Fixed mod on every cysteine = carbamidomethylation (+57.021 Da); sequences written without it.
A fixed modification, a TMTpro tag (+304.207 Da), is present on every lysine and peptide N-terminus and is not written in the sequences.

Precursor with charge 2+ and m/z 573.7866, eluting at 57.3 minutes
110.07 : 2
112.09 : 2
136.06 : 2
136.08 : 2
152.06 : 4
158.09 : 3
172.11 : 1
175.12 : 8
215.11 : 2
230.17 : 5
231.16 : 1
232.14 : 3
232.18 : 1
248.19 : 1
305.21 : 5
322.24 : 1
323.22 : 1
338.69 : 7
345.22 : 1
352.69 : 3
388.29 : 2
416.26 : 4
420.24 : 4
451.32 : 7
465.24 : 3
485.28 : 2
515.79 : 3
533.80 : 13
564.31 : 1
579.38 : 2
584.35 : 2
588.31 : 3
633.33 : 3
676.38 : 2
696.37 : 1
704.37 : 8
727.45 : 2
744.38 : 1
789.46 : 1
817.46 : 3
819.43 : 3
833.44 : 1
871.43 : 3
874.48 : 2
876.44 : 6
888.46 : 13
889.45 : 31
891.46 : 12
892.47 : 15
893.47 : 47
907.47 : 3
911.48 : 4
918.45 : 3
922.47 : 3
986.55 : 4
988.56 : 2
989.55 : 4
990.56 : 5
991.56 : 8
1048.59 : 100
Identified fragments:
- y1+, 175.12
- y2+, 232.14
- y3+, 345.22
- y4+, 416.26
- b1+, 465.24
- b2+, 564.31
- y1-NH3+, 158.09
- y2-NH3+, 215.11
- y5-H3PO4+, 485.28
- y6-H3PO4+, 584.35
- b3-H3PO4+, 633.33
- b4-H3PO4+, 704.37
- b5-H3PO4+, 817.46
- b6-H3PO4+, 874.48
- imm R-NH3, 112.09
- intact tag, 305.21
Peptide matches:
1) CVS[Phospho]ALGR (0.90)
Mods: phosphorylation on S3; Elemental formula: C38[13C]7H81N12[15N]2O16PS; Calculated mass: 1145.5589 Da; Precursor mass error: -0.2 ppm; Share of listed intensity explained: 13%; Source protein: Transforming growth factor beta-1-induced transcript 1 protein (Tgfb1i1, Q62219); Precursor neutral mass: 1145.559 Da; Order taken from the database: none

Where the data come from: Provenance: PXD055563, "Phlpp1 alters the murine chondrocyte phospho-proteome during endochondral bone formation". Taxonomy: Mus musculus. Recorded for this sample: material: chondrocytes; extract: phosphopeptide enriched (Fe-NTA); fraction: 07. Protease used: trypsin. Spectrometer: Orbitrap Fusion Lumos.